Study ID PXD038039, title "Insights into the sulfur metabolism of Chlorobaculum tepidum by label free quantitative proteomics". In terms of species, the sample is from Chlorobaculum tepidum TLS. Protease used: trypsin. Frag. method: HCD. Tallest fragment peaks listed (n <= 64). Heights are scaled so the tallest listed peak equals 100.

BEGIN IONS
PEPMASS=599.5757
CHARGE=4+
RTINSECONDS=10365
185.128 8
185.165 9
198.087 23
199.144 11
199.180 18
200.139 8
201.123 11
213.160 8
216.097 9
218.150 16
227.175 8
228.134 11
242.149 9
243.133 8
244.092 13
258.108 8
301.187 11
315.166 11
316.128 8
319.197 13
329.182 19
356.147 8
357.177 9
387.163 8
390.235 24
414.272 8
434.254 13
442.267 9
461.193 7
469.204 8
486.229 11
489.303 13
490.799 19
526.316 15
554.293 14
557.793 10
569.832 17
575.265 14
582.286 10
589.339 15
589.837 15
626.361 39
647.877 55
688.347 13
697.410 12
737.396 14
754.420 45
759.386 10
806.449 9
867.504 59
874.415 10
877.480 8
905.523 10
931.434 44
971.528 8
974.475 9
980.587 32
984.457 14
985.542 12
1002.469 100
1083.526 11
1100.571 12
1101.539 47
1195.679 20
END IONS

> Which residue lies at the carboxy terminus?
Residue: lysine (K).

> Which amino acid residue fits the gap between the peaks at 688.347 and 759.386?
A residue mass of 71.037, that of alanine (A), matches the observed gap of 71.039.

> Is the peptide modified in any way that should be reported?
No, nothing to report.

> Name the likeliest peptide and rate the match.
- KMWELADGAVVGSALLQHVATAK, high, 99%

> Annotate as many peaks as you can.
y2 = 218.150 | y3 = 319.197 | y4 = 390.235 | y5 = 489.303 | y6 = 626.361 | y7 = 754.420 | y8 = 867.504 | y8²⁺ = 434.254 | y9 = 980.587 | y9²⁺ = 490.799 | y10²⁺ = 526.316 | y11²⁺ = 569.832 | y12 = 1195.679 | y13²⁺ = 647.877 | y14²⁺ = 697.410 | b4 = 575.265 | b5 = 688.347 | b6 = 759.386 | b7 = 874.415 | b8 = 931.434 | b9 = 1002.469 | b10 = 1101.539 | y2-H2O = 200.139 | y2-NH3 = 201.123 | y3-H2O = 301.187 | y7-NH3 = 737.396 | y12-H2O²⁺ = 589.339 | b9-H2O = 984.457 | b10-H2O = 1083.526 | a9 = 974.475 | internal LA = 185.128 | internal GSA-H2O = 198.087 | internal VV = 199.144 | internal LL-CO = 199.180 | internal GSA = 216.097 | internal LL = 227.175 | internal GAV = 228.134 | internal LQ = 242.149 | internal EL = 243.133 | internal ADG = 244.092 | internal VGSA = 315.166 | internal WE = 316.128 | internal GSAL = 329.182 | internal LADG = 357.177 | y12-H2O²⁺+i = 589.837

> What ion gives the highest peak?
The ion b9 accounts for m/z 1002.469: the first 9 residues (KMWELADGA), charge 1+.